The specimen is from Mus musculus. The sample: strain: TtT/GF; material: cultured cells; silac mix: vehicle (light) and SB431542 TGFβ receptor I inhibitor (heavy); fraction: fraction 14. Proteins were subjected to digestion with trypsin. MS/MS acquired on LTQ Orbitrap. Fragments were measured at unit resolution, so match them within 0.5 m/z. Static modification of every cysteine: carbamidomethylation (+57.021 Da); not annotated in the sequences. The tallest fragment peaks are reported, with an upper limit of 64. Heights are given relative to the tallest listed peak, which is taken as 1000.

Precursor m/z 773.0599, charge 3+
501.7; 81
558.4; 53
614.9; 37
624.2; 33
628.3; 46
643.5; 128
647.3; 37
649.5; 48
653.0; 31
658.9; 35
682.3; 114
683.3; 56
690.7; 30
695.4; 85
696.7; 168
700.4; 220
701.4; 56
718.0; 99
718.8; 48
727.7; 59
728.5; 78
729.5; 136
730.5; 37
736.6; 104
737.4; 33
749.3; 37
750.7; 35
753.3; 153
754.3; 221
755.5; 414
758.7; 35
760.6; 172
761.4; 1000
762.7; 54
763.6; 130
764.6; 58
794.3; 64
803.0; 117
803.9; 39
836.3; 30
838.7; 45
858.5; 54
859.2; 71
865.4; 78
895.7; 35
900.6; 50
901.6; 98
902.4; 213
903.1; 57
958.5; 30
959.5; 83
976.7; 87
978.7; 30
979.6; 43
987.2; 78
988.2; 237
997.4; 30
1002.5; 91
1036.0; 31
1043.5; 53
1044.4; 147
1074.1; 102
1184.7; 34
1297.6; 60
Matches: {"QTIGNSCGTIGLIHAVANNQDK[Label:13C(6)]": 0.99}
Intensity explained: 43% | Bonds covered: 12 of 21 | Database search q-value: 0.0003 | Protein: Ubiquitin carboxyl-terminal hydrolase isozyme L1 (Uchl1, Q9R0P9) | Species: Mus musculus | Neutral mass: 2316.158 Da | Order taken from the database: Q1-T2, N5-S6, T9-I10, A17-K22
Peak identities: y9(2+) 501.7; y11(2+) 614.9; y12(2+) 643.5; y6 695.4; b14-H2O(2+) 718.0; y14(2+) 750.7; b7 761.4; y7 794.3; b16-H2O(2+) 803.0; y16(2+) 859.2; y8 865.4; y17(2+) or b9-NH3 902.4; y18(2+) 959.5; y19(2+) 988.2; y9 1002.5; y20(2+) 1044.4; b21-H2O(2+) 1074.1